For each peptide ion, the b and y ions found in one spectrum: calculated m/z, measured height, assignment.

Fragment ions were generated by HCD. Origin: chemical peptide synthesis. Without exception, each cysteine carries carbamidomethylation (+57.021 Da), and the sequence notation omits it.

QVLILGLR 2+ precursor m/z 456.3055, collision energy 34
684.48/100[y6]  458.31/85[y4]  571.39/53[y5]
345.22/39[y3]  175.12/20[y1]  228.13/13[b2]
783.55/6[y7]  341.22/5[b3]  288.20/2[y2]

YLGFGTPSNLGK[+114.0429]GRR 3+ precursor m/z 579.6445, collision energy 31
730.89/100[y13++]  628.84/19[y11++]  787.43/10[y14++]
702.38/9[y12++]  549.81/7[y9++]  277.15/6[b2]
334.18/3[b3]  175.12/2[y1]  600.33/2[y10++]

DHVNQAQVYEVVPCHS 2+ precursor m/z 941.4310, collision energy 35
500.19/100[y4]  253.09/84[b2]  243.11/58[y2]
352.16/33[b3]  892.43/19[b8]  665.30/17[b6]
793.36/17[b7]  403.14/16[y3]  599.26/16[y5]
466.20/13[b4]  594.26/13[b5]  1184.53/10[b10]
1283.60/8[b11]  1055.49/5[b9]  990.43/4[y8]
1382.67/4[b12]  698.33/3[y6]  446.72/2[b8++]
592.77/2[b10++]  827.37/2[y7]  1288.60/2[y11]
1089.50/1[y9]

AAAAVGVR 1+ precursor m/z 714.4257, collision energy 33
175.12/100[y1]  285.16/87[b4]  384.22/40[b5]
441.25/34[b6]  214.12/26[b3]  540.31/18[b7]
331.21/14[y3]

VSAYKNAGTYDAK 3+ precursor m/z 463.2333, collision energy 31
644.81/100[y12++]  218.15/77[y2]  839.39/62[y8]
147.11/58[y1]  565.78/35[y10++]  484.25/34[y9++]
187.11/32[b2]  601.30/32[y11++]  654.31/28[y6]
725.35/27[y7]  967.48/20[y9]  333.18/15[y3]
496.24/13[y4]  597.29/11[y5]  258.14/9[b3]
1130.55/4[y10]  663.35/3[b6]

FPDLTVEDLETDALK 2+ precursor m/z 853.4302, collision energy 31
1233.62/100[y11]  360.16/98[b3]  1033.50/97[y9]
1132.57/82[y10]  1461.73/47[y13]  904.46/44[y8]
547.31/38[y5]  779.90/35[y14++]  789.44/32[y7]
1346.70/30[y12]  331.23/29[y3]  147.11/27[y1]
473.24/25[b4]  676.35/23[y6]  245.13/22[b2]
260.20/21[y2]  446.26/19[y4]  917.43/17[b8]
574.29/15[b5]  673.36/8[b6]  802.40/8[b7]
1030.51/8[b9]  1558.78/7[y14]  1375.63/6[b12]
1159.55/5[b10]  1446.66/3[b13]

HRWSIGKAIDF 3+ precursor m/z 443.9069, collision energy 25
166.09/100[y1]  582.82/70[b10++]  468.76/65[b8++]
525.30/55[b9++]  281.11/45[y2]  433.24/30[b7++]
650.35/25[y6]  340.68/15[b5++]  567.28/15[b4]
284.14/10[b4++]  596.83/10[y10++]  680.36/10[b5]
294.17/5[b2]  737.38/5[b6]

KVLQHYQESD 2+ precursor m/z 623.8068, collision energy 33
513.77/100[b8++]  221.08/93[y2]  449.25/68[b7++]
606.37/63[b5]  769.44/54[b6]  778.30/54[y6]
134.04/51[y1]  557.29/51[b9++]  1019.44/46[y8]
897.49/39[b7]  228.17/22[b2]  341.25/22[b3]
1026.54/22[b8]  385.22/20[b6++]  1118.51/20[y9]
350.12/15[y3]  478.18/15[y4]  469.31/12[b4]
641.24/10[y5]  303.69/7[b5++]  906.36/7[y7]

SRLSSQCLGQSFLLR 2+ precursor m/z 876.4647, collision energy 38
175.12/100[y1]  820.47/36[y7]  1395.70/30[y12]
1093.58/29[y9]  1508.79/27[y13]  244.14/20[b2]
1308.67/20[y11]  933.55/19[y8]  1221.64/17[y10]
819.38/16[b7]  932.46/15[b8]  989.48/15[b9]
548.36/14[y4]  288.20/13[y2]  635.39/13[y5]
1117.54/13[b10]  1351.64/12[b12]  659.35/11[b6]
401.29/9[y3]  1464.73/9[b13]  602.79/8[b11++]
1577.81/7[b14]  357.22/6[b3]  495.25/6[b9++]

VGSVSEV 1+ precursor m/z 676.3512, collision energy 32
244.13/100[b3]  334.16/29[y3]  157.10/24[b2]
343.20/23[b4]  559.27/17[b6]  430.23/12[b5]
247.13/9[y2]  433.23/7[y4]  577.28/7[y6]
118.09/3[y1]  520.26/3[y5]

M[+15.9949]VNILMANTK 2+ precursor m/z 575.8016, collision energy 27
904.49/100[y8]  677.37/65[y6]  564.28/44[y5]
247.11/36[b2]  790.45/27[y7]  361.15/25[b3]
433.24/21[y4]  474.24/20[b4]  147.11/14[y1]
362.20/10[y3]  1003.56/9[y9]  248.16/3[y2]
587.32/3[b5]  789.40/3[b7]

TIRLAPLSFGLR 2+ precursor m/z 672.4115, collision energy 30
789.46/100[y7]  175.12/80[y1]  973.58/80[y9]
860.50/54[y8]  371.24/51[b3]  1169.70/40[b11]
1056.62/34[b10]  565.35/31[y10++]  215.14/29[b2]
555.36/23[b5]  999.60/23[b9]  621.89/20[y11++]
765.50/20[b7]  852.53/20[b8]  528.81/14[b10++]
484.32/9[b4]  579.32/6[y5]

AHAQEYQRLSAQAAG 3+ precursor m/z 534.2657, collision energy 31
692.34/100[b12++]  727.86/49[b13++]  628.31/29[b11++]
209.10/27[b2]  147.08/22[y2]  592.79/21[b10++]
280.14/11[b3]  549.28/9[b9++]  537.24/7[b5]
492.74/5[b8++]  218.11/4[y3]  408.20/4[b4]
1255.62/3[b11]  700.30/2[b6]  828.36/2[b7]